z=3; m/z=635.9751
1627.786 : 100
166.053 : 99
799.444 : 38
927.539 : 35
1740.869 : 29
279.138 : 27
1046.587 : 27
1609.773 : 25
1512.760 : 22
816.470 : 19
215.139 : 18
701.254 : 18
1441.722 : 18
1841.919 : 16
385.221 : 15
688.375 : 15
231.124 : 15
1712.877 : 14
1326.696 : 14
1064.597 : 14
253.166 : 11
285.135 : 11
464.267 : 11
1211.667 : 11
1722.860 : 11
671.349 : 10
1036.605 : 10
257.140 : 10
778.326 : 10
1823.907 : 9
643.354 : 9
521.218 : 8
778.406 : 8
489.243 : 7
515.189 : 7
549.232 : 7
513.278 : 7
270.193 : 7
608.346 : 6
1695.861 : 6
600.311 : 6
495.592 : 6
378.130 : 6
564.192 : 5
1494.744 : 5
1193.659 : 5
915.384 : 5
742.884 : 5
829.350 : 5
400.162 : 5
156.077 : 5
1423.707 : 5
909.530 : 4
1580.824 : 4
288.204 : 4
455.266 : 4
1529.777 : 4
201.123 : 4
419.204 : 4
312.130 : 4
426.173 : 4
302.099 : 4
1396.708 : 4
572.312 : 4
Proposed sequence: IRDQSAKKHFDDADLM[+15.9949] 99%
Molecular formula: C80H128N24O28S
Mass error: -0.8 ppm
Cleavages seen: 14 of 15
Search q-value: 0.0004
Neutral mass: 1904.903 Da
Termini: one end was not made by the enzyme
Order taken from the database: I1-R2
Fragment assignments:
166.053: y1
215.139: y2-CH4SO
253.166: b2-NH3
257.140: b4++
270.193: b2
279.138: y2
285.135: HF internal
302.099: DDA internal
378.130: FDD internal
385.221: b3
400.162: HFD internal
455.266: b8-H2O++
513.278: b4
515.189: HFDD internal
572.312: a5
600.311: b5
643.354: a6
671.349: b6
778.326: y7-CH4SO
799.444: b7
909.530: b8-H2O
915.384: y8-CH4SO
927.539: b8
1036.605: a9
1046.587: b9-H2O
1064.597: b9
1193.659: b10-H2O
1211.667: b10
1326.696: b11
1423.707: b12-H2O
1441.722: b12
1494.744: b13-H2O
1512.760: b13
1609.773: b14-H2O
1627.786: b14
1712.877: a15
1722.860: b15-H2O
1740.869: b15

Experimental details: The sample analysed here came from Caenorhabditis elegans. Sample conditions: strain: syp-4::ha(ie29); gfp::cosa-1(meIs8); genotype: HA-tagged SYP-4, GFP-tagged COSA-1; material: meiotic nuclei from germline; time: young adult (48 hours after L1); medium: peptone-enriched nematode growth medium with E. coli OP50; treatment: bait: anti-HA antibody (SYP-4::HA); extract: anti-HA immunoprecipitation, in-gel digestion. Peptides were generated by digestion with chymotrypsin.